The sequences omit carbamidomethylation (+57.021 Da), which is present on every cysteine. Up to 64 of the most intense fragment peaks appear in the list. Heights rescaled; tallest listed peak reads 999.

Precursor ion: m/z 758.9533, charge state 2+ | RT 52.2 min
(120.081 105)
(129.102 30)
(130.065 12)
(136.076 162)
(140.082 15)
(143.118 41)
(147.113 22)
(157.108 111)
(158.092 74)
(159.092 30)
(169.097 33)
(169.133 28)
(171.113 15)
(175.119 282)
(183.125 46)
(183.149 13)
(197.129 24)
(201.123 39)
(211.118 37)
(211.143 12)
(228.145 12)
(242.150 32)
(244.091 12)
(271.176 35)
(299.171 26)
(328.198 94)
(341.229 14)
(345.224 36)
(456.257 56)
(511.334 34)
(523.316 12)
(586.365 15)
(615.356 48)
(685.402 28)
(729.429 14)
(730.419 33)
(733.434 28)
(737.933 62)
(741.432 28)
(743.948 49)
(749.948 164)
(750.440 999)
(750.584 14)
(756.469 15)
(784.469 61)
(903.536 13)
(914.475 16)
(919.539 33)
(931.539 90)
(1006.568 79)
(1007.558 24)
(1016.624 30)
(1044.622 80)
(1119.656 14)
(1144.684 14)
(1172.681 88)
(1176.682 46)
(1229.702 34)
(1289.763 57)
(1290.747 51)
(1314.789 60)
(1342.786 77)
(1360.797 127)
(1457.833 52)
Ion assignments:
120.08  Imm-F
143.12  internal LG-CO
157.11  y1-H2O+
158.09  y1-NH3+
171.11  internal LG
175.12  y1+
201.12  internal IS
211.12  b2-NH3+
228.15  b2+
242.15  internal LQ
271.18  y2-NH3+
299.17  internal LQG
328.20  y3-NH3+
341.23  b3+
345.22  y3+
456.26  y4-NH3+
511.33  b5+
586.37  y5+
615.36  b12++
685.40  b7+
733.43  y6+
749.95  p-H2O++
750.44  p-NH3++
756.47  a8+
784.47  b8+
919.54  y8+
931.54  b9+
1006.57  y9+
1016.62  a10+
1044.62  b10+
1119.66  y10+
1144.68  a11+
1172.68  b11+
1176.68  y11+
1229.70  b12+
1289.76  y12+
1314.79  a13+
1342.79  b13+
1360.80  y13+
Proposed sequence: RALGISSVFLQGLR (99%)
Elemental formula: C68H117N21O18 | Precursor error: +2.3 ppm | Explained intensity: 80% | Bond coverage: 13 of 13 | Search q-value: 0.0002 | Precursor neutral mass: 1515.892 Da | Order not shown by the fragments: none

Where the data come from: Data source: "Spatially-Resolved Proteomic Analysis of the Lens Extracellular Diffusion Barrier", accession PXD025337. The sample comes from Bos taurus. The study characterises proteins that may form the extracellular diffusion barrier in the bovine lens. Three regions of the lens cortex, defined by dye penetration, were isolated by laser capture microdissection. Soluble and insoluble protein fractions from each region were compared by quantitative proteomics. Conditions of this sample: material: lens cortex (laser capture microdissected). Protease for the digest: trypsin. Note that the data were acquired on Q Exactive Plus with HCD fragmentation.